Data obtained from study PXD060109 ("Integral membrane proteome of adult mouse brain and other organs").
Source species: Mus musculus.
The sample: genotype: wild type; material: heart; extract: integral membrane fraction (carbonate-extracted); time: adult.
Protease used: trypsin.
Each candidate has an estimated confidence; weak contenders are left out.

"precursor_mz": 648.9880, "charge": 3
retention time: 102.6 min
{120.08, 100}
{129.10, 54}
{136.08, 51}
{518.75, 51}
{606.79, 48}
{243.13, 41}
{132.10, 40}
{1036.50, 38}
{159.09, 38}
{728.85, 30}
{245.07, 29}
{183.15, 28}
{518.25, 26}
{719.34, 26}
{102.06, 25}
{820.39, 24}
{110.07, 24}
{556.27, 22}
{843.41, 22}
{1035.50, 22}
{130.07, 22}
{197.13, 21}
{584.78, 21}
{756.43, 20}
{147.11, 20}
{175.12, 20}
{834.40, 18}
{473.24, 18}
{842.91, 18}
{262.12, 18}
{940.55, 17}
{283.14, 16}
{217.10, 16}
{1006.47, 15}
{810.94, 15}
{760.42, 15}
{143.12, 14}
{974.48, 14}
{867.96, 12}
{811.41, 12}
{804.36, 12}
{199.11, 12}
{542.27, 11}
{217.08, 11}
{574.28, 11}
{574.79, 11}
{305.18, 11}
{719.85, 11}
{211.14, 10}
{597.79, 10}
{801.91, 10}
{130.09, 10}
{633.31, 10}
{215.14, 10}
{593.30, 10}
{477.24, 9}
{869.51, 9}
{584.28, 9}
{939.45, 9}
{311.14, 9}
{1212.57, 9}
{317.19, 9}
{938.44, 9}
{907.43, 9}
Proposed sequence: KSM[Carbamidomethyl]AASGNLGHTPFLDEL
Estimated confidence: less likely
Other contenders: K[Carbamidomethyl]SMAASGNLGHTPFLDEL (less likely)
Same sequence; the site is what is uncertain.
Peak identities for the first candidate:
imm E 102.06
imm H 110.07
imm F 120.08
y1 132.10
b2-17 199.11
y2-18 243.13
internal PFLD 473.24
y8-18^2 477.24
b11^2 556.27
b12-18^2 597.79
b12^2 606.79
b6 633.31
b14-18^2 719.85
b14^2 728.85
b8 804.36
b16-17^2 834.40
b16^2 842.91
b16^2 isotope 843.41
b17^2 907.43
b10 974.48
b12 1212.57